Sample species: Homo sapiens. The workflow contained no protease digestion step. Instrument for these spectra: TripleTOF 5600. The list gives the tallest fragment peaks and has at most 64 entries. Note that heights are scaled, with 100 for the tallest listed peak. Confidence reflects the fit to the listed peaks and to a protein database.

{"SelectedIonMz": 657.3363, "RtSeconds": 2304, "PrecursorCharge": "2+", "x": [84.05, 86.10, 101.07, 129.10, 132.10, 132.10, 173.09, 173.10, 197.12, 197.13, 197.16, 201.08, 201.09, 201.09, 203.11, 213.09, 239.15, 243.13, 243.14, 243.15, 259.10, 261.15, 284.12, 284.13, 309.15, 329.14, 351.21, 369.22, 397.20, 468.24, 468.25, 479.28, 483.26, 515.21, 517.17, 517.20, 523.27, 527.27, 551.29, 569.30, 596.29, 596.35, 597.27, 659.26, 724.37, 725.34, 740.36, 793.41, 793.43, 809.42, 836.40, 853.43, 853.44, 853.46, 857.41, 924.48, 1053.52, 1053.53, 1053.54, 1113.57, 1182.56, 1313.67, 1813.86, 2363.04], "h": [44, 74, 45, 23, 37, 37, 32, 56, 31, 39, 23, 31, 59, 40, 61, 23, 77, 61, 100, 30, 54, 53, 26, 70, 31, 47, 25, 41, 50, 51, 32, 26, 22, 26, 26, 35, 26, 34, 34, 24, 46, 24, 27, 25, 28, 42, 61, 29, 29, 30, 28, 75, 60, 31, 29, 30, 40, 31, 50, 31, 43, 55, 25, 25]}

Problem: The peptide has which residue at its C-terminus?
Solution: Leucine or isoleucine, L/I.

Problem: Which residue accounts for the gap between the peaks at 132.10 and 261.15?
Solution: Spacing 129.05 -> glutamate (E), residue mass 129.04.

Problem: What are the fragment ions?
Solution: 132.10 (y1 +L) | 261.15 (y2 +E) | 857.41 (y8) | 1113.57 (y10 +QK) | 201.09 (b2 +AE) | 329.14 (b3 +Q) | 740.36 (b7) | 853.44 (b8 +I) | 924.48 (b9 +A) | 1053.52 (b10 +E) | 527.27 (b10^2+) | 1182.56 (b11 +E) | 243.13 (y2-H2O) | 173.09 (a2) | 86.10 (immonium L/I)

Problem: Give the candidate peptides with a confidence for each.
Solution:
#1 AEQKPGEIAEEL - 99%

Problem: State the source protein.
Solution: Sorting nexin-29 (SNX29, Q8TEQ0), residues 573 to 584.